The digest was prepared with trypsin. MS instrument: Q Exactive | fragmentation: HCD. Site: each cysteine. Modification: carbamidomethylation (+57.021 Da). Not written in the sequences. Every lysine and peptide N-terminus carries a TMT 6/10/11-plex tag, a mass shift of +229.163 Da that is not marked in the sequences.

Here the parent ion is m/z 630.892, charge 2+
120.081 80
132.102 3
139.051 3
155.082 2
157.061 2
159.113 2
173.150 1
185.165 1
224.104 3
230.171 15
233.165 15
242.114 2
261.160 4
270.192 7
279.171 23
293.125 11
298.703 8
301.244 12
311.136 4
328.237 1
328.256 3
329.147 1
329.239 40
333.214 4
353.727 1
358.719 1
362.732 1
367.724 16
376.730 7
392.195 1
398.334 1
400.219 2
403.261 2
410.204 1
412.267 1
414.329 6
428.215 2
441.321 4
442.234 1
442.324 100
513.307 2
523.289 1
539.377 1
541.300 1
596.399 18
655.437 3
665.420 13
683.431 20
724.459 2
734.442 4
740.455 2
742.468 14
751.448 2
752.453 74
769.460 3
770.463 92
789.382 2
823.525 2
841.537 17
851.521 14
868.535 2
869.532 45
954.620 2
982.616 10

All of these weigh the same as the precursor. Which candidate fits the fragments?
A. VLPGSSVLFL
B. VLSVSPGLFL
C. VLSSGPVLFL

(A)
Matched b and y ion counts: 10 for A, 6 for B and 7 for C.

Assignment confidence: near certain
Peaks accounted for: 132.10 is y1; 279.17 is y2; 329.24 is b1; 442.32 is b2; 539.38 is b3; 596.40 is b4; 683.43 is b5; 770.46 is b6; 869.53 is b7; 982.62 is b8; 261.16 is y2-H2O; 665.42 is b5-H2O; 752.45 is b6-H2O; 851.52 is b7-H2O; 301.24 is a1; 414.33 is a2; 655.44 is a5; 742.47 is a6; 841.54 is a7; 954.62 is a8; 155.08 is PG internal; 224.10 is PGS-H2O internal; 242.11 is PGS internal; 329.15 is PGSS internal; 428.22 is PGSSV internal; 541.30 is PGSSVL internal; 120.08 is imm F; 230.17 is tag ion